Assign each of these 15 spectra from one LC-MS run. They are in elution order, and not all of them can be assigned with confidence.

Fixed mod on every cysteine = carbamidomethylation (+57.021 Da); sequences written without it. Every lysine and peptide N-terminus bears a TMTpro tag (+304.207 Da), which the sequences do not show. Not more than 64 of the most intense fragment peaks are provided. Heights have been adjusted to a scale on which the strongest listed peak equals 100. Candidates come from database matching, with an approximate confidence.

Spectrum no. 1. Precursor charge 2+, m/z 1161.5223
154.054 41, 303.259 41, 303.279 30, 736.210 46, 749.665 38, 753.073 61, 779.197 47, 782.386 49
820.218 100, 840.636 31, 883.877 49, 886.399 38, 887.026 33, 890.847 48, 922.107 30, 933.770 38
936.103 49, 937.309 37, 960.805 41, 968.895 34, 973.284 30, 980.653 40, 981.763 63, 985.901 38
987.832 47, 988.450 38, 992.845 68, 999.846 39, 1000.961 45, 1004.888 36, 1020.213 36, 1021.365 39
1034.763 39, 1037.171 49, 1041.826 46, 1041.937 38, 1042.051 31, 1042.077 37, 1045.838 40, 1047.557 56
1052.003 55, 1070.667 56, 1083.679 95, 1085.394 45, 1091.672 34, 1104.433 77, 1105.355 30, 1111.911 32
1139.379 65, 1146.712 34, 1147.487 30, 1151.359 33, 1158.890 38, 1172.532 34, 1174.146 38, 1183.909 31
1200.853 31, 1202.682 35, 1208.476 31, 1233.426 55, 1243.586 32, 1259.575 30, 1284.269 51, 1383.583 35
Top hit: not identified
Precursor neutral mass: 2321.030 Da

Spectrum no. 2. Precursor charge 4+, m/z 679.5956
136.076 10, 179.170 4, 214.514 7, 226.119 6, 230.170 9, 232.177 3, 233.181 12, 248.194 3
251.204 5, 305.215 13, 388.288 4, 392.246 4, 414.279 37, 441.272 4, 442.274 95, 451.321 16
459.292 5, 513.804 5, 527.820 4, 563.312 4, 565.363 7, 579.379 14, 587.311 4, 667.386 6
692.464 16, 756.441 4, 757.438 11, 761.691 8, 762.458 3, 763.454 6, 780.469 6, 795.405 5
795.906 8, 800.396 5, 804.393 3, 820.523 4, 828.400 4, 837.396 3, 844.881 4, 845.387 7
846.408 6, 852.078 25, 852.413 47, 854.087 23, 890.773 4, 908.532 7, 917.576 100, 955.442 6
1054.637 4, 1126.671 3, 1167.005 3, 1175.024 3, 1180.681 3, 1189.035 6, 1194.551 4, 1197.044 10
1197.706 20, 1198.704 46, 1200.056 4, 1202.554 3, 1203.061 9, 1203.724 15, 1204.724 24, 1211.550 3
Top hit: none found
Precursor neutral mass: 2714.353 Da

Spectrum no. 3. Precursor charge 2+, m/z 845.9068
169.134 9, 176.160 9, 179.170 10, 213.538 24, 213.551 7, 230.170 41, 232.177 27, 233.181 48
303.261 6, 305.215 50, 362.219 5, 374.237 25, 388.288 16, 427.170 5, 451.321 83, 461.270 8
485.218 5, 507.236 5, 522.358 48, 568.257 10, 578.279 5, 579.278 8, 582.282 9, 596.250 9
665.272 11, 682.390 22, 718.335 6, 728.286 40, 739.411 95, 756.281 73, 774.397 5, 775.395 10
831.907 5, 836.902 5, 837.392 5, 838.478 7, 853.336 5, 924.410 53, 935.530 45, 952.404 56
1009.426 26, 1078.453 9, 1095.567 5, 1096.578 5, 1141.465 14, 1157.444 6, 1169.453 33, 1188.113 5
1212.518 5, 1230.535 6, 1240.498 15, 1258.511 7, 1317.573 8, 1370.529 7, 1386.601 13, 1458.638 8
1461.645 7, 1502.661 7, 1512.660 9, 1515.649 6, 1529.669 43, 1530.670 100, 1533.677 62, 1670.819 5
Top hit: unidentified
Precursor neutral mass: 1689.799 Da

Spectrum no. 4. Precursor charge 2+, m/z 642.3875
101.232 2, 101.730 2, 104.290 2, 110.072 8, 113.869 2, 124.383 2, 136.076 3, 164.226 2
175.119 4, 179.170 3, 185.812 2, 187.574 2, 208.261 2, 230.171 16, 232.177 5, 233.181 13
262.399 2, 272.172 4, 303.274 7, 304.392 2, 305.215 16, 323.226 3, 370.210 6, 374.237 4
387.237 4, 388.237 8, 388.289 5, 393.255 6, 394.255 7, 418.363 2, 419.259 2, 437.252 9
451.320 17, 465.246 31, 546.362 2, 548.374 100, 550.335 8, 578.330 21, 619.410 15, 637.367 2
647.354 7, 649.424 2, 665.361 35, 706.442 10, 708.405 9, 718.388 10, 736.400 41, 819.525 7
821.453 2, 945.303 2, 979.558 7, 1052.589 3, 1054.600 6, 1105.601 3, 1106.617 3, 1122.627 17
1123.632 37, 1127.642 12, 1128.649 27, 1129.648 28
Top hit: unidentified
Precursor neutral mass: 1282.760 Da

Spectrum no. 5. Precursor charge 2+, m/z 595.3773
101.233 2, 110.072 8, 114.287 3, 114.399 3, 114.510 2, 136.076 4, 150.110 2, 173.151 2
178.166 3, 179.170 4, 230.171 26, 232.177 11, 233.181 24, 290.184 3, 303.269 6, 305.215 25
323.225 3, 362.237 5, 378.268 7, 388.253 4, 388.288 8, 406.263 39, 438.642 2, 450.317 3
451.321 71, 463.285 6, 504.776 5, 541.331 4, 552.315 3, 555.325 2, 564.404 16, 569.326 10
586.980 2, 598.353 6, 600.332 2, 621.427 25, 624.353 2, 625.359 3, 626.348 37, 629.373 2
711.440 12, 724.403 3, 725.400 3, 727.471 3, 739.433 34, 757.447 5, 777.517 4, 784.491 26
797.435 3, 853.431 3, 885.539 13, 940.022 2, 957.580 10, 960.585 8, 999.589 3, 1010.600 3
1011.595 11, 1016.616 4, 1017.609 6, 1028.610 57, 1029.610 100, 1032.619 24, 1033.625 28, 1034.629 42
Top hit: unknown
Precursor neutral mass: 1188.740 Da

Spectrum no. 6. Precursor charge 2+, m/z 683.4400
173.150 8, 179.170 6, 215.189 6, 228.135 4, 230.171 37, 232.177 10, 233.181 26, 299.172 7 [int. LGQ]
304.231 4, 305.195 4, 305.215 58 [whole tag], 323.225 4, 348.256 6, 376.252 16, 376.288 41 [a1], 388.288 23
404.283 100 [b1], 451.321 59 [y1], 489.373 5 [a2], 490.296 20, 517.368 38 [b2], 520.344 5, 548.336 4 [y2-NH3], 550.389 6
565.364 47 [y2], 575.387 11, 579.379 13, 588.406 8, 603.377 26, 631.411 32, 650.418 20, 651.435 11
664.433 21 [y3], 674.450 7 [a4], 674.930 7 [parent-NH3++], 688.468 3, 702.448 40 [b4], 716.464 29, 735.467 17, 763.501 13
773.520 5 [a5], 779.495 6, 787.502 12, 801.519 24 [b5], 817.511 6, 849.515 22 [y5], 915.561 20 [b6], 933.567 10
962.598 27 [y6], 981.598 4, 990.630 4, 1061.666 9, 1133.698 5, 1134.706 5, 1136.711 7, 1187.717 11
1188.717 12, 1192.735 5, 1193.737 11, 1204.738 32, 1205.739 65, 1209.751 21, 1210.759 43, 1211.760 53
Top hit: VLGQVNK
Posterior probability: 55%
Precursor neutral mass: 1364.865 Da

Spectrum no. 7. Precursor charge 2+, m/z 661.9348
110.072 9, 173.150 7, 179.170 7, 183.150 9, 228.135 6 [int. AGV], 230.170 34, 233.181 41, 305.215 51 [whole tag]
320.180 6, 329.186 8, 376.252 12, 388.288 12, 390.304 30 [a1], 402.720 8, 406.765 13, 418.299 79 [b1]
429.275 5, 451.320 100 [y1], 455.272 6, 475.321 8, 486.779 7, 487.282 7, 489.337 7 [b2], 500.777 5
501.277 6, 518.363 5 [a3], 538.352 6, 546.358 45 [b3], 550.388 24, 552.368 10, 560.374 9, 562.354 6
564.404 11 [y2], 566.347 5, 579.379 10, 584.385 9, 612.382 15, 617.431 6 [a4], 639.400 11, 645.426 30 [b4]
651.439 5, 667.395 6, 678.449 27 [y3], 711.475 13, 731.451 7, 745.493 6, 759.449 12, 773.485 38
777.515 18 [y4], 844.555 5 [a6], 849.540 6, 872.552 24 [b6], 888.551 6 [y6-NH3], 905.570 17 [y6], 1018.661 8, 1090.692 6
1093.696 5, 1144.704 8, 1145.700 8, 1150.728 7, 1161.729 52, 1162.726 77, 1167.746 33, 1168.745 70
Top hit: IAGVNIK
Posterior probability: 85%
Modified residues: only the fixed ones | Backbone bonds with an ion: 6 of 6 | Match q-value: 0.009 | From protein: Complement factor H-related protein 5 (CFHR5, Q9BXR6) | Precursor neutral mass: 1321.855 Da | Order not fixed by the main ion series: none

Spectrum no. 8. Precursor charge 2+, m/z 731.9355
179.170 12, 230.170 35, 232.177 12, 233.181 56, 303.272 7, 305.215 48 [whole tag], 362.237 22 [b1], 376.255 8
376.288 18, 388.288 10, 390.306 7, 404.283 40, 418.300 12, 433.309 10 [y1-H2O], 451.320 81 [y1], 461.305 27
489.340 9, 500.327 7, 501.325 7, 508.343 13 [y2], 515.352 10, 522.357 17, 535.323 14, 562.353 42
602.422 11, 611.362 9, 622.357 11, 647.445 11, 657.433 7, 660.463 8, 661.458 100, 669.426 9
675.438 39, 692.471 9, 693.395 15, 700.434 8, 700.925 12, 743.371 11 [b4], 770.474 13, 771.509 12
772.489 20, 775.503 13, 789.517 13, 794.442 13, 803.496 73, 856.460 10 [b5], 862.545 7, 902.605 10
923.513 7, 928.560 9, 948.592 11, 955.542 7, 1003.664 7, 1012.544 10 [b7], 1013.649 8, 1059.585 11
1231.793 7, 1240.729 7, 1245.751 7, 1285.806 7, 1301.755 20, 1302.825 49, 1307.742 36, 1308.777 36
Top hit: GMSYIVGK
Posterior probability: 70%
Precursor neutral mass: 1461.856 Da

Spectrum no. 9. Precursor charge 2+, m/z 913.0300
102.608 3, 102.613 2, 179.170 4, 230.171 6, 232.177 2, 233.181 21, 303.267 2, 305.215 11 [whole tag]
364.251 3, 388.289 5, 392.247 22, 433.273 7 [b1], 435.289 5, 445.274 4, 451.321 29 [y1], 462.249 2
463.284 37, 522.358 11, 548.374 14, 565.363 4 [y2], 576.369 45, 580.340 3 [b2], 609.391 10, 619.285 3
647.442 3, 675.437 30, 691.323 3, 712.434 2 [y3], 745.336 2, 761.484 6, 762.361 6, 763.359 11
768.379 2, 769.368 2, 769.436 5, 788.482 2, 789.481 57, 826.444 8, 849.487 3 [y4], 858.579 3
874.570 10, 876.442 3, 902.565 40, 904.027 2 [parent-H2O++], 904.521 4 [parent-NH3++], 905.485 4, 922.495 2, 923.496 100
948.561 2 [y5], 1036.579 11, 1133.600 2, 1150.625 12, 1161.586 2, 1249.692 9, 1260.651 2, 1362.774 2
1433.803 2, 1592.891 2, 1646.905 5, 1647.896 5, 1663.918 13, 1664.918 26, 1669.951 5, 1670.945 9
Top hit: QFPVTVHFNK
Posterior probability: 70%
Precursor neutral mass: 1824.045 Da

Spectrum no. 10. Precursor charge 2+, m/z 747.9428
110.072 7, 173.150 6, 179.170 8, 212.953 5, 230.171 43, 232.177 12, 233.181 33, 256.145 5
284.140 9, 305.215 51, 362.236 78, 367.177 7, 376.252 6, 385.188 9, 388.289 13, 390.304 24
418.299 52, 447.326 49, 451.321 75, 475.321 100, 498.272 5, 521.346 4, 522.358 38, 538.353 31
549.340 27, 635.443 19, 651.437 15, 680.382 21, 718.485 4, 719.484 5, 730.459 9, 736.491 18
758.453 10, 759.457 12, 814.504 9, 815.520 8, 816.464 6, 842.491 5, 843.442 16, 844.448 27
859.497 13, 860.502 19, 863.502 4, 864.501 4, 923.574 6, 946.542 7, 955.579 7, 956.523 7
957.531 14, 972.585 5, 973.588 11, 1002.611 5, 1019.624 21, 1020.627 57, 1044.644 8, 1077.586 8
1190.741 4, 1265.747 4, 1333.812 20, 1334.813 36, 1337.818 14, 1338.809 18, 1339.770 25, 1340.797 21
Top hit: unidentified
Precursor neutral mass: 1493.871 Da
Seems to contain ions of: GLPWTLAK (2+, m/z 747.47): y1 451.321, b2 475.321, y2 522.358, y3 635.443, y4 736.491, b4 758.453, b5 859.497, b6 972.585, y6 1019.624

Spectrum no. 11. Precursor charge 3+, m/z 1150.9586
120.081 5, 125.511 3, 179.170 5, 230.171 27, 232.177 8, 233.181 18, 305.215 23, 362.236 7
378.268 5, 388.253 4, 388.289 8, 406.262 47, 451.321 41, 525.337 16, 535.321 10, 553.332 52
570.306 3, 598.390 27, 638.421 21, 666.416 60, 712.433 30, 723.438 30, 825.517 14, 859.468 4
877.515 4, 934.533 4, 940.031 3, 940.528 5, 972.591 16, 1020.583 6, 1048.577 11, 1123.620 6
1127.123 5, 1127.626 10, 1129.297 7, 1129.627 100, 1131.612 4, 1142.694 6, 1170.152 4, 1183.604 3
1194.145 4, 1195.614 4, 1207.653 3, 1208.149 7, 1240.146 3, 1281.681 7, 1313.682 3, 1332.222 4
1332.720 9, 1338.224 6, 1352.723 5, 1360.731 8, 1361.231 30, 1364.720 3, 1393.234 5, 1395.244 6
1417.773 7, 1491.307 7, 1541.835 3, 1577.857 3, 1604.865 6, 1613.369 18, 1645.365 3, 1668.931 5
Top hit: no reliable match
Precursor neutral mass: 3449.854 Da

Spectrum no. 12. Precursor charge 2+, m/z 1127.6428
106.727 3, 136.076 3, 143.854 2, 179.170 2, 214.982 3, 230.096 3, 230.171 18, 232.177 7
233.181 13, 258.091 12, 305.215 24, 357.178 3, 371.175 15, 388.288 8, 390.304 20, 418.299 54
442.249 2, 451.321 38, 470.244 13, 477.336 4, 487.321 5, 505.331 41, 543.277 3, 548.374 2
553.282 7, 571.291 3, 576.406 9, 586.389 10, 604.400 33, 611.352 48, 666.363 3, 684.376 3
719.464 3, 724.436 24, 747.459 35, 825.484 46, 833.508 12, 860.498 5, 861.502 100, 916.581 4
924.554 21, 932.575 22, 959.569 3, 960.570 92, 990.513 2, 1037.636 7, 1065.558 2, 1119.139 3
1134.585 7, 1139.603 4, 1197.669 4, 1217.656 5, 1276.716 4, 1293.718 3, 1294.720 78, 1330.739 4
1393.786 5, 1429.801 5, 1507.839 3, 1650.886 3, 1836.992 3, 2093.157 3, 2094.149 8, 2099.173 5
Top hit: unassigned
Precursor neutral mass: 2253.271 Da

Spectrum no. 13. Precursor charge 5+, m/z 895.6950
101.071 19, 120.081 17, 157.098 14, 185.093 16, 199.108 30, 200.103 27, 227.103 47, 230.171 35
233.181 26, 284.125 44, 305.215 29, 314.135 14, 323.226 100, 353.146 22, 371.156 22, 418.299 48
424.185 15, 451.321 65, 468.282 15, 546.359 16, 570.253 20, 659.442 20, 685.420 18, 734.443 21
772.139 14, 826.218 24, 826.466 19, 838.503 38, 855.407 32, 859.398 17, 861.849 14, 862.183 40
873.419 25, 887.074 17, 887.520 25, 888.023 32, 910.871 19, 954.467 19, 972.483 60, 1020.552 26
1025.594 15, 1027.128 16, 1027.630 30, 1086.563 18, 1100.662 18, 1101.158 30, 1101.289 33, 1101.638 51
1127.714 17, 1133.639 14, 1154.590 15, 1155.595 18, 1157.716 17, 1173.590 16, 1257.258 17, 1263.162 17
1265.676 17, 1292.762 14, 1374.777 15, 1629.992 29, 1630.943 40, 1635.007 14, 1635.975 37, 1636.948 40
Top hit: no confident match
Precursor neutral mass: 4473.439 Da

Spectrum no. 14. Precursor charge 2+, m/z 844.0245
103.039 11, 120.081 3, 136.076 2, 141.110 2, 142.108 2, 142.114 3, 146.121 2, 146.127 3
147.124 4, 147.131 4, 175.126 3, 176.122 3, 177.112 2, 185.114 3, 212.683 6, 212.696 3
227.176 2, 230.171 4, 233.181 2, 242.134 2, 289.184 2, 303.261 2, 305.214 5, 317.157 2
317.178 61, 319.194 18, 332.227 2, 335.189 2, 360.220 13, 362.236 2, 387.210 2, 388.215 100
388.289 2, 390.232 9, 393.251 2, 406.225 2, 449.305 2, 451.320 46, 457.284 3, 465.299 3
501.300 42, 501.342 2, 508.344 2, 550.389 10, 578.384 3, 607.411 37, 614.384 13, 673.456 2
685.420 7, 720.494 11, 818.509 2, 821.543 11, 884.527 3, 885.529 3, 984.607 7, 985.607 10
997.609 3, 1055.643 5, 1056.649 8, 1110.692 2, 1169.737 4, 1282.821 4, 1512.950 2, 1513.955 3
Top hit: no confident match
Precursor neutral mass: 1686.034 Da

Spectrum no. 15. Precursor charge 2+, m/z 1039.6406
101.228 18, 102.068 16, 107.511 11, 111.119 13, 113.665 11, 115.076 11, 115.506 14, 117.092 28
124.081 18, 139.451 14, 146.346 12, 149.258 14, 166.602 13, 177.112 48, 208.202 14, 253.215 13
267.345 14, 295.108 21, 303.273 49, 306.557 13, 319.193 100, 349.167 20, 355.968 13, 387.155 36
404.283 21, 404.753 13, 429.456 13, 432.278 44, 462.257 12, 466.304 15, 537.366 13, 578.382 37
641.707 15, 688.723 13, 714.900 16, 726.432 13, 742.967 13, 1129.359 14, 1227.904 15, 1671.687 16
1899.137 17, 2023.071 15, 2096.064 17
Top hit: no reliable match
Precursor neutral mass: 2077.267 Da

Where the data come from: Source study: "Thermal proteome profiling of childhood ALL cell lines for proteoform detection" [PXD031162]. The sample was prepared from Homo sapiens. Recorded for this sample: material: cells; health: childhood B cell precursor acute lymphoblastic leukemia; extract: soluble protein after heat treatment; fraction: 56. The proteins were cleaved with trypsin. Tandem mass spectra were obtained on Q Exactive HF by means of HCD fragmentation.